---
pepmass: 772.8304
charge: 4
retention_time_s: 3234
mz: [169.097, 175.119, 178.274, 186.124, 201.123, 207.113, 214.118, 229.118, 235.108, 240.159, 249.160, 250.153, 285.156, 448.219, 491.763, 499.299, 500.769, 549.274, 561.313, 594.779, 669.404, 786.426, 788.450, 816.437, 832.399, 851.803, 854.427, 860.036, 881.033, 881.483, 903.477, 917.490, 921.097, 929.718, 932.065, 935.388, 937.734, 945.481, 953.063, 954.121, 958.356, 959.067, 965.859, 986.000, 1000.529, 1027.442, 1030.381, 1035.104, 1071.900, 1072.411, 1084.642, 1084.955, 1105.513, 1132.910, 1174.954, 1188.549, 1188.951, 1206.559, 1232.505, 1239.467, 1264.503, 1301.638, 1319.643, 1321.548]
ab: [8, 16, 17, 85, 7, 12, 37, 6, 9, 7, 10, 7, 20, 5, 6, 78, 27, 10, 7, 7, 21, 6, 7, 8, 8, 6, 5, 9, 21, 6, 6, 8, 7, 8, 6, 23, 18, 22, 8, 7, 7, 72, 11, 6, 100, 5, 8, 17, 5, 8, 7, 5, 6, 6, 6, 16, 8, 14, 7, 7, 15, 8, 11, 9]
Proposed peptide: NVAYIDDEDEEQEGAAQLDEM[+15.9949]GLPVQR with a calcium ion in place of two protons (+37.947 Da) (unlocalised) (prob. 40%); or none of these (prob. 60%)
Precursor neutral mass: 3087.292 Da
Fragment annotation: 175.12 [y1], 186.12 [a2], 214.12 [b2], 250.15 [y4 2+], 285.16 [b3], 448.22 [b4], 499.30 [y4], 669.40 [y6], 816.44 [y7], 881.48 [y8-CH4SO], 945.48 [y8], 1027.44 [y18 2+], 1084.96 [y19 2+], 1232.51 [y22-CH4SO 2+], 1264.50 [y22 2+]

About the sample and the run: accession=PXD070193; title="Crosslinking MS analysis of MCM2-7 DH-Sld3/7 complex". The sample originates from Saccharomyces cerevisiae. Crosslinking mass spectrometry was used to check the 3D organisation of the phosphorylated MCM2-7 double hexamer bound to Sld3-Sld7, especially the flexible Sld3/7 regions, in support of cryo-EM models. A single BS3-crosslinked preparation was digested and fractionated by size exclusion chromatography, and each fraction was analysed by LC-MS/MS, with some fractions injected twice. The sample: run type: fraction series; material: purified MCM2-7 double hexamer-Sld3/Sld7 protein complex; treatment: BS3 crosslinking; dose: 5 mM BS3; extract: tryptic peptides, size exclusion enriched crosslinked peptides; fraction: SEC fraction 7. Digested with trypsin. Measured on Orbitrap Fusion Lumos.